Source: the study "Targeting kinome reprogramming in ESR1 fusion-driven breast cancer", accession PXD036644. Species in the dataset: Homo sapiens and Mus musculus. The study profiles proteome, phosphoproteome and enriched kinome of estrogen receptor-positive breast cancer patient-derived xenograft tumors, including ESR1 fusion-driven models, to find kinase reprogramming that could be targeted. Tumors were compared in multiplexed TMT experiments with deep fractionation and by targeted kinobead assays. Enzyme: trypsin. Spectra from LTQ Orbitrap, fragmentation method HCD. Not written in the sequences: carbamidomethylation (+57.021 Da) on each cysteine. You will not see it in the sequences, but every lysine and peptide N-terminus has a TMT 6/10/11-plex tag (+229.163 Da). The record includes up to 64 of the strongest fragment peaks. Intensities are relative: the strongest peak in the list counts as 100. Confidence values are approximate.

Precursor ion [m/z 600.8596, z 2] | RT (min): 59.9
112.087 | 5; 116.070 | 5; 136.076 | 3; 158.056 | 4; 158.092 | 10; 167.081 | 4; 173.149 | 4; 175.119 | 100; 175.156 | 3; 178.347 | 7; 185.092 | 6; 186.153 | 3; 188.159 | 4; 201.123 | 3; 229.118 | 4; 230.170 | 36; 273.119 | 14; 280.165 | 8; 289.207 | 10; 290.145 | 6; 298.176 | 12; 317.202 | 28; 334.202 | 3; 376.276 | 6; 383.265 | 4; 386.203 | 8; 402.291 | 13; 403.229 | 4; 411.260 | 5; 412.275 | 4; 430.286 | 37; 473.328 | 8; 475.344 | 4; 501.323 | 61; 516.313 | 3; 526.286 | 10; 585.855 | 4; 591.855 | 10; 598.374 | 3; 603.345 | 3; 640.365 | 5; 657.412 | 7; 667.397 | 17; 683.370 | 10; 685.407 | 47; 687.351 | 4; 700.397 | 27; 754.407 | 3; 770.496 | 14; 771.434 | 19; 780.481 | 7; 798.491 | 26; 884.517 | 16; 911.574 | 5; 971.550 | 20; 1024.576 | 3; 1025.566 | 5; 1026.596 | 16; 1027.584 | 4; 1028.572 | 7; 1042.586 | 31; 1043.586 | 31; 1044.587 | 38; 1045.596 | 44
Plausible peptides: {"SLAPSLLDR": "50%", "SLAPSILDR": "50%"}
I/L variants: identical fragment masses.
Ion assignments (top candidate): 112.087 [imm R-NH3], 158.092 [y1-NH3], 167.081 [int. PS-H2O], 175.119 [y1], 185.092 [int. PS], 201.123 [int. SL], 229.118 [int. LD], 230.170 [cleaved tag], 273.119 [y2-NH3], 280.165 [int. PSL-H2O], 289.207 [a1], 290.145 [y2], 298.176 [int. PSL], 317.202 [b1], 386.203 [y3-NH3], 402.291 [a2], 403.229 [y3], 411.260 [int. PSLL], 412.275 [b2-H2O], 430.286 [b2], 473.328 [a3], 501.323 [b3], 516.313 [y4], 526.286 [int. PSLLD], 591.855 [precursor-H2O^2], 598.374 [b4], 603.345 [y5], 657.412 [a5], 667.397 [b5-H2O], 683.370 [y6-NH3], 685.407 [b5], 700.397 [y6], 754.407 [y7-NH3], 770.496 [a6], 771.434 [y7], 780.481 [b6-H2O], 798.491 [b6], 884.517 [y8], 911.574 [b7], 1026.596 [b8]